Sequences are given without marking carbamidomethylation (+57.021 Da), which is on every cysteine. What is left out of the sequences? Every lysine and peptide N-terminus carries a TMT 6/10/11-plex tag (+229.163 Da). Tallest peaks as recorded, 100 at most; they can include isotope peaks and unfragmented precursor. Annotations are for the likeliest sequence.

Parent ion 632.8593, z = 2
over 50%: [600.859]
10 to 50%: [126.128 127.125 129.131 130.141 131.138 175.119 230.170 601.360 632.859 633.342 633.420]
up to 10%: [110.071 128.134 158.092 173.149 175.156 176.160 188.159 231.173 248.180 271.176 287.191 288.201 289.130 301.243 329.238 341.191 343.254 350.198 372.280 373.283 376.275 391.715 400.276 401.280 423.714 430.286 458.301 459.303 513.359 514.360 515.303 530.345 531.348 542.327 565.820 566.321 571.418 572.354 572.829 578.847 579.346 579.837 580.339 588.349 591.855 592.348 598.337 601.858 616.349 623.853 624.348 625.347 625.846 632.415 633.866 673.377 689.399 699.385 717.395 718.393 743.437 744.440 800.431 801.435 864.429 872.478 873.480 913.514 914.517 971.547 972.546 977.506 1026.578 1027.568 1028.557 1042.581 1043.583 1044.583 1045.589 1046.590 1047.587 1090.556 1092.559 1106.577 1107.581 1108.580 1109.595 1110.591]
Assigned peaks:
precursor-CH4SO++	600.859
precursor-CH4SO++ iso1	601.360
precursor++	632.859
whole tag	230.170
reporter ion	131.138
reporter ion	130.141
reporter ion	126.128
y1	175.119
reporter ion	127.125
reporter ion	129.131
reporter ion	128.134
b6-CH4SO	800.431
b7-CH4SO	913.514
a1	301.243
y8-CH4SO	872.478
b5	717.395
b1	329.238
y7-CH4SO	743.437
y3	401.280
y2-NH3	271.176
b4	616.349
b5-H2O	699.385
b6	864.429
y1-NH3	158.092
precursor-H2O++	623.853
y8-CH4SO iso1	873.480
a5	689.399
b7-CH4SO iso1	914.517
a2	430.286
whole tag iso1	231.173
b3	515.303
y2	288.201
b7	977.506
b6-CH4SO iso1	801.435
precursor-CH4SO++ iso2	601.858
y7-CH4SO iso1	744.440
a4	588.349
b5 iso1	718.393
b4-H2O	598.337
Best match: VEGTTM(ox)LIR
Estimated probability: 99%
PTMs: oxidation on M6 | Calculated mass: 1263.7060 Da | Precursor mass error: -1.5 ppm | Matched intensity: 67% | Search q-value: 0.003 | From protein: Iron-sulfur cluster assembly factor IBA57, mitochondrial (Iba57, Q8CAK1) | Residues: 180-188 | Measured neutral mass: 1263.704 Da | Residues the ladder does not order: E2-G3

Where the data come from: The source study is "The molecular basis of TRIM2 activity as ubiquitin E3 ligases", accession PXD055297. Species listed for the study: Homo sapiens and Mus musculus. Sample conditions: method: TMT isobaric labelling, high pH reversed-phase fractionation, nanoLC-MS/MS DDA; fraction: fraction 11. The proteins underwent trypsin digestion. The data were collected using HCD fragmentation.